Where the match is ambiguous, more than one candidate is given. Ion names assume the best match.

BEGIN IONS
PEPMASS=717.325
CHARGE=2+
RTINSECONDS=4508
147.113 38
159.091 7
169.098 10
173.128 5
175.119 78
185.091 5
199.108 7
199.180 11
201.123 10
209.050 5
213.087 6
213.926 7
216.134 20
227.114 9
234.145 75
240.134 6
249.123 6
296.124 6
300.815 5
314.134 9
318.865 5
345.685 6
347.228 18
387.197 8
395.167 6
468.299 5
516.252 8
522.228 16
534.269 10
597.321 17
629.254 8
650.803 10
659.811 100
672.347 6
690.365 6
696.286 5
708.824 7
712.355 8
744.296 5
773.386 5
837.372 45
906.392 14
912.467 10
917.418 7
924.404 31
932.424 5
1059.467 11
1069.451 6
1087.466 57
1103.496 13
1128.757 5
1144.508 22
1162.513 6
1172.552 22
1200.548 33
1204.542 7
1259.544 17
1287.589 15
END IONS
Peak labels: 175.119: y1 | 387.197: y3 | 534.269: y4 | 690.365: y5 | 345.685: y5^2 | 659.811: y10^2 | 213.087: b2 | 314.134: b3 | 629.254: b5 | 744.296: b6 | 1144.508: b9 | 1259.544: b10 | 516.252: y4-H2O | 672.347: y5-H2O | 917.418: y7-NH3 | 1103.496: y8-NH3 | 1204.542: y9-NH3 | 650.803: y10-H2O^2 | 296.124: b3-H2O | 185.091: a2 | 708.824: p-NH3^2 | 159.091: imm(W)
Putative peptide: DPTWEDRFPDR [0.99]
Modifications: none; Monoisotopic mass: 1432.6371 Da; Explained intensity: 39%; Bond coverage: 9 of 10; Source protein: All-trans-retinol 13,14-reductase (Retsat, Q8VHE9); Location: 446-456; Protein's organism: Rattus norvegicus; Precursor neutral mass: 1432.635 Da
Probably co-isolated: SRYDSIDSYLSK (2+, m/z 717.35): 147.113: y1 | 234.145: y2 | 347.228: y3 | 522.228: b4 | 597.321: y5 | 712.355: y6 | 837.372: b7 | 912.467: y8 | 924.404: b8 | 1087.466: b9 | 1200.548: b10 | 1287.589: b11

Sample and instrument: Taxon: Rattus norvegicus. Recorded for this sample: strain: Sprague-Dawley; material: liver; treatment: disulfiram; dose: 100 mg/kg body weight; medium: standard diet; time: 12 weeks. Enzyme: trypsin. How were the spectra acquired? On Q Exactive, using HCD.